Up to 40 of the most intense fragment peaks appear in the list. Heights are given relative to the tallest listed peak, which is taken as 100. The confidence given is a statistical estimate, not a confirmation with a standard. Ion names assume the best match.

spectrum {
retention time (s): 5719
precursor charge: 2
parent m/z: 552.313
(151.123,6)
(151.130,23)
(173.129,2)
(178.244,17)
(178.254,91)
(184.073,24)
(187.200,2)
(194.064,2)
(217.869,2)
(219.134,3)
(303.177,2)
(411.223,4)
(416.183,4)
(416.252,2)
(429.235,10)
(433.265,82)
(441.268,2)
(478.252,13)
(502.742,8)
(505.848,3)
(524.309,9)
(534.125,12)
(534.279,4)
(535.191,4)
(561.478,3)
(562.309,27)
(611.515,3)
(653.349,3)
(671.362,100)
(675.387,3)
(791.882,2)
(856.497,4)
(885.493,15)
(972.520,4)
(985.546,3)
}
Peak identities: 219.134 is y2+, 433.265 is y4+, 562.309 is y5+, 675.387 is y6+, 429.235 is b4+, 671.362 is b6+, 885.493 is b8+, 972.520 is b9+, 411.223 is b4-H2O+, 524.309 is b5-H2O+, 653.349 is b6-H2O+, 173.129 is a2+
Best match: SLLDLETLSL
Assignment confidence: 99%
Modified residues: none; Elemental formula: C49H86N10O18; Monoisotopic mass: 1102.6122 Da; Backbone bonds with an ion: 5 of 9; Species: Homo sapiens

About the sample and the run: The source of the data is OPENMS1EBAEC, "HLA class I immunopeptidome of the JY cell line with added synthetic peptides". Organism of origin: Homo sapiens. Experimental condition: strain: JY cell line. Digestion enzyme: none used. The experiment used CID for fragmentation.